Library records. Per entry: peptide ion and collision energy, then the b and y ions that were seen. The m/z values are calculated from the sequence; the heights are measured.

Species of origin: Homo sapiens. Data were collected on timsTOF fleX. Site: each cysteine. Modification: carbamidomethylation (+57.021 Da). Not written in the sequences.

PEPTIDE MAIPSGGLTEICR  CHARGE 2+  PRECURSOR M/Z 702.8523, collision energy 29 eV
203.085 / 64 b2; 316.169 / 999 b3; 335.150 / 269 y2; 448.234 / 371 y3; 577.276 / 596 y4;
678.324 / 301 y5; 727.381 / 442 b8; 848.429 / 224 y7; 905.451 / 314 y8; 992.483 / 154 y9;
1089.536 / 672 y10; 1202.620 / 70 y11; 1273.657 / 230 y12

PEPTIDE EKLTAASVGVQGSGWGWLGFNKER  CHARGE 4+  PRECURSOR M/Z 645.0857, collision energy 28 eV
371.229 / 467 b3; 546.299 / 418 y4; 553.791 / 811 y9 2+; 571.314 / 639 b12 2+; 614.351 / 475 b6;
646.830 / 663 y10 2+; 693.368 / 336 y5; 701.383 / 532 b7; 718.857 / 835 y12 2+; 747.368 / 500 y13 2+;
750.389 / 434 y6; 800.451 / 385 b8; 811.397 / 876 y14 2+; 857.473 / 500 b9; 860.931 / 606 y15 2+;
863.473 / 418 y7; 889.442 / 835 y16 2+; 938.976 / 483 y17 2+; 956.541 / 205 b10; 982.492 / 999 y18 2+;
1053.529 / 172 y20 2+; 1106.574 / 90 y9

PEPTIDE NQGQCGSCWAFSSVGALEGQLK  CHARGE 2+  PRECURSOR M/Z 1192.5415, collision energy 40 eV
428.189 / 82 b4; 645.241 / 82 b6; 687.404 / 999 y6; 732.273 / 82 b7; 815.462 / 790 y8;
1088.595 / 527 y11; 1235.663 / 663 y12; 1652.810 / 200 y15

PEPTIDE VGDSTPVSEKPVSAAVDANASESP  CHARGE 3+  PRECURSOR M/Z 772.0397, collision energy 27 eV
203.103 / 708 y2; 332.145 / 590 y3; 460.204 / 205 b5; 500.751 / 999 b10 2+; 642.328 / 802 b13 2+;
656.325 / 496 b7; 713.365 / 645 b15 2+; 743.357 / 393 b8; 762.899 / 590 b16 2+; 790.321 / 472 y8;
927.958 / 999 y19 2+; 948.471 / 598 b20 2+; 991.987 / 409 b21 2+; 1031.464 / 574 y11; 1056.508 / 771 b22 2+;
1079.511 / 417 y22 2+; 1100.024 / 841 b23 2+

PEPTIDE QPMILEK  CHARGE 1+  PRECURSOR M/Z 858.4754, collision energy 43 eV
357.159 / 710 b3; 389.239 / 614 y3; 470.243 / 217 b4; 502.324 / 999 y4; 583.327 / 253 b5;
633.364 / 698 y5; 712.370 / 493 b6; 730.417 / 493 y6

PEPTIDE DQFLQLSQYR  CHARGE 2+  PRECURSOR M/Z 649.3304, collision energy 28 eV
244.093 / 830 b2; 338.182 / 177 y2; 391.161 / 999 b3; 466.241 / 459 y3; 504.245 / 919 b4;
553.273 / 701 y4; 632.304 / 427 b5; 666.357 / 596 y5; 745.388 / 467 b6; 794.416 / 975 y6;
832.420 / 427 b7; 907.500 / 483 y7; 960.479 / 338 b8; 1054.568 / 467 y8

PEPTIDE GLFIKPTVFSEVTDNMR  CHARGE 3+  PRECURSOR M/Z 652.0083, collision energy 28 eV
318.181 / 70 b3; 420.202 / 398 y3; 431.265 / 398 b4; 476.214 / 531 y8 2+; 535.229 / 702 y4;
549.748 / 645 y9 2+; 559.360 / 291 b5; 610.340 / 164 b11 2+; 636.277 / 999 y5; 659.874 / 455 b12 2+;
698.332 / 411 y12 2+; 710.398 / 588 b13 2+; 735.345 / 683 y6; 757.461 / 228 b7; 818.922 / 519 y14 2+;
856.529 / 936 b8; 864.388 / 367 y7; 890.453 / 576 b16 2+; 892.456 / 360 y15 2+; 951.420 / 354 y8;
1003.598 / 506 b9; 1090.630 / 335 b10; 1098.488 / 474 y9; 1219.672 / 285 b11